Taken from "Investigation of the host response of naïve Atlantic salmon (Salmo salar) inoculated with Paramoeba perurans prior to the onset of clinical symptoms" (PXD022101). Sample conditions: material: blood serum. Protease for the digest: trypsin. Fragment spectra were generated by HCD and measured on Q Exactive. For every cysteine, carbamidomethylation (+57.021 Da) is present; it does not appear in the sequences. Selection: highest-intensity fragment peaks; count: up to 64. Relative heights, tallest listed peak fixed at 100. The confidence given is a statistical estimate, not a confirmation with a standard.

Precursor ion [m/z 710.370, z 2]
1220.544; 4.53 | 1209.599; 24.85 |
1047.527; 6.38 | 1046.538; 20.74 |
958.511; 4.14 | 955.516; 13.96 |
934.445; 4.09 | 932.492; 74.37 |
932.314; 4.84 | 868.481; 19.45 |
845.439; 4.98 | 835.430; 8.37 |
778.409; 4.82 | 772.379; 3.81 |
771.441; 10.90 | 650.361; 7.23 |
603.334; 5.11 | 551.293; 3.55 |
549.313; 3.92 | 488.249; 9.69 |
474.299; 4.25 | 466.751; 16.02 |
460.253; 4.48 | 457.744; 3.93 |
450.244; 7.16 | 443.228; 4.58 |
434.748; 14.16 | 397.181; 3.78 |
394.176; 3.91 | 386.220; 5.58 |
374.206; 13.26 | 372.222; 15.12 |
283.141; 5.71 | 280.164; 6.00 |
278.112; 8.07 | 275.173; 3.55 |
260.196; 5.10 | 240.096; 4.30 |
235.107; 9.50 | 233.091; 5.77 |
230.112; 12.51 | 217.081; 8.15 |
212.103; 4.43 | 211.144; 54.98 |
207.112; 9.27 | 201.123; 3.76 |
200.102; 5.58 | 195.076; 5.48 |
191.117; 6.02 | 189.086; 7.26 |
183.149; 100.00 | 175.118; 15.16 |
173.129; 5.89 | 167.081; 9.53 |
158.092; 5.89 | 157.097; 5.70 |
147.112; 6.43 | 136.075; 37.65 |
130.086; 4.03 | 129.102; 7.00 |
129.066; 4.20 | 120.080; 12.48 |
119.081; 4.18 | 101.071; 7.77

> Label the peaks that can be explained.
m/z 175.118: y1+
m/z 450.244: y3+
m/z 549.313: y4+
m/z 650.361: y5+
m/z 932.492: y8+
m/z 466.751: y8++
m/z 1046.538: y9+
m/z 1209.599: y10+
m/z 211.144: b2+
m/z 374.206: b3+
m/z 488.249: b4+
m/z 158.092: y1-NH3+
m/z 457.744: y8-H2O++
m/z 183.149: a2+
m/z 460.253: a4+
m/z 173.129: int. TV-CO
m/z 201.123: int. TV
m/z 212.103: int. NP
m/z 230.112: int. QT
m/z 278.112: int. YN
m/z 283.141: int. PGQ
m/z 397.181: int. NPGQ
m/z 101.071: imm. Q
m/z 120.080: imm. F
m/z 136.075: imm. Y

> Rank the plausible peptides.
{"PIYNPGQTVQFR": "firm, 99%"}